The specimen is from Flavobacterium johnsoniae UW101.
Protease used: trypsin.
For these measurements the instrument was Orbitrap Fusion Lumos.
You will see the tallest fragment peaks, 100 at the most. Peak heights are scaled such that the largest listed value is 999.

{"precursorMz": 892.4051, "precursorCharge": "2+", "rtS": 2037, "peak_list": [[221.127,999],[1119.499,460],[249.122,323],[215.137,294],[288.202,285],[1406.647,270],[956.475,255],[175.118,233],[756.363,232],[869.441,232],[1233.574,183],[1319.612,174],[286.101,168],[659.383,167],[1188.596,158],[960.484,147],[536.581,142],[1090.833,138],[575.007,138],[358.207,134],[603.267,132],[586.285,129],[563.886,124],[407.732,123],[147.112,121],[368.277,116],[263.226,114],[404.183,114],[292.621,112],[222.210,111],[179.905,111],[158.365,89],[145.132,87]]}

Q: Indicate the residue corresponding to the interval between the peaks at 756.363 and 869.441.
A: A residue mass of 113.084, that of leucine or isoleucine (L/I), matches the observed gap of 113.078.

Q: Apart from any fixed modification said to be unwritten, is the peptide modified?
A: Yes, it has dioxidation on M7.

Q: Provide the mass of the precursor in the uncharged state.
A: The calculation (m/z − 1.00728) × 2 returns 1782.796 Da.

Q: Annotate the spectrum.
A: y1 +R at 175.118, y2 +L at 288.202, y6 at 756.363, y7 +L at 869.441, y8 +S at 956.475, y9 +M(+31.99) at 1119.499, y11 +SL at 1319.612, y12 +S at 1406.647, b2 +TF at 249.122, a2 at 221.127

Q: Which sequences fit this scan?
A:
- TFESSLM(+31.99)SLSHDELR, probability 90%

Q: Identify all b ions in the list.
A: b2.

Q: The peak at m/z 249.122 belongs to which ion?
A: m/z 249.122 corresponds to b2, i.e. the first 2 residues (TF), charge 1+.

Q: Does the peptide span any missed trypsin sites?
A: Zero missed sites.